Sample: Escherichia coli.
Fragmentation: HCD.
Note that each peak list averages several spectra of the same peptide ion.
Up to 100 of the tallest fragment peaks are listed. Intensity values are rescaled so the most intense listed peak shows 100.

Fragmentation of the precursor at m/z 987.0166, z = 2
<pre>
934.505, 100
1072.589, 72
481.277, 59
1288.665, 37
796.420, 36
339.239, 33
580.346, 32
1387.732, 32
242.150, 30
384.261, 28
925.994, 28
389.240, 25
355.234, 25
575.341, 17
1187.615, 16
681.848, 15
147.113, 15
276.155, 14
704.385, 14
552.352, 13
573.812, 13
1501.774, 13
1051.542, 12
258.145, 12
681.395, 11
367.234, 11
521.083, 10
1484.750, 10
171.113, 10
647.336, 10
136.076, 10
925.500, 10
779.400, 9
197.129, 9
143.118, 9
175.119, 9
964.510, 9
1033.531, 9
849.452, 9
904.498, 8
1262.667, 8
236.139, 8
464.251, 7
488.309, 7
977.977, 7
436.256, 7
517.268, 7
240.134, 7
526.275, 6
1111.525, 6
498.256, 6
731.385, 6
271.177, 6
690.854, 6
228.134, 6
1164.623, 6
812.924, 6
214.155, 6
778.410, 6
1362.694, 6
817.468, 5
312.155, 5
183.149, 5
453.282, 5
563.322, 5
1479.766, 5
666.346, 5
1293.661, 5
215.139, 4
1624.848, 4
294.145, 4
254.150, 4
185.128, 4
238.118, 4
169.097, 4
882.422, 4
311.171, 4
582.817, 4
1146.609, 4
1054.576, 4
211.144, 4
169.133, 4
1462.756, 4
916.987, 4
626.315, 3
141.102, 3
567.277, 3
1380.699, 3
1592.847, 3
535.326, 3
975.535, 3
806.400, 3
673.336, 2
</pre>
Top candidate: [Carbamidomethyl]-GLMLNVTDPASIESVLEK
Match probability: 80%
Runners-up: GLM[Carbamidomethyl]LNVTDPASIESVLEK, 15%
These differ only in where the modification sits.
Protein: 3-oxoacyl-[acyl-carrier-protein] reductase FabG (fabG, P0AEK2)
Marked peaks (top candidate): y10 1072.589; y12 1288.665; y13 1387.732; y3 389.240; y5 575.341; y11 1187.615; y1 147.113; y2 276.155; y6 704.385; y14 1501.774; y2-H2O 258.145; y14-NH3 1484.750; y8 904.498; y4 488.309; int. PASIE 498.256; b2 228.134; y7 817.468; y10-H2O 1054.576; y9 975.535